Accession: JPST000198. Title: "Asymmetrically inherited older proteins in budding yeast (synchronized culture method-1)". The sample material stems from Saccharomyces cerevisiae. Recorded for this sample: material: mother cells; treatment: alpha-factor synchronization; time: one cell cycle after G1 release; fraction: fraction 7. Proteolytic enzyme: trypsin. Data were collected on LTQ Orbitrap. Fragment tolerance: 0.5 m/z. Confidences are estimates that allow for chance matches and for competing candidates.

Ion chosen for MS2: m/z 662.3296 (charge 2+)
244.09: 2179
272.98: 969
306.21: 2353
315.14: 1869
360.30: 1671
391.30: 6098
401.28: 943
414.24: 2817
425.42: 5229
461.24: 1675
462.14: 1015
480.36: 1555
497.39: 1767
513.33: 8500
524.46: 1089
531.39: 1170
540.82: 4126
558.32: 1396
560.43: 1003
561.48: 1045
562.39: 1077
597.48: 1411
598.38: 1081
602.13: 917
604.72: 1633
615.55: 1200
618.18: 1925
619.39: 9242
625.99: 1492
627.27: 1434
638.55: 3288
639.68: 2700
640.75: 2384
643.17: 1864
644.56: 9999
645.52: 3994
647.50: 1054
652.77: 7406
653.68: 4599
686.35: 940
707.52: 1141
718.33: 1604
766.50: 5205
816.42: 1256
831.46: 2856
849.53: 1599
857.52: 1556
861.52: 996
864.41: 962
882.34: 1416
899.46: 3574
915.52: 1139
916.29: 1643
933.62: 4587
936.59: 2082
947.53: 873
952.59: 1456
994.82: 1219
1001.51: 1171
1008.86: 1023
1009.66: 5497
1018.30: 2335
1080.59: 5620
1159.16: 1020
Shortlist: {"DQAGWQNVLMR(+6.02)": "secure"}
Molecular formula: C50[13C]6H88N18O17S
Calculated monoisotopic mass: 1322.6497 Da
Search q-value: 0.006
Protein match: Saccharopine dehydrogenase [NAD(+), L-lysine-forming] (LYS1, P38998)
Location: 100-110
Order not fixed by the main ion series: D1-Q2, L9-R11
Peak identities:
- 244.09: b2
- 315.14: b3
- 425.42: y3
- 524.46: y4
- 540.82: y9^2+
- 558.32: b5
- 638.55: y5
- 686.35: b6
- 766.50: y6
- 882.34: b8-17
- 899.46: b8
- 952.59: y7
- 1009.66: y8
- 1080.59: y9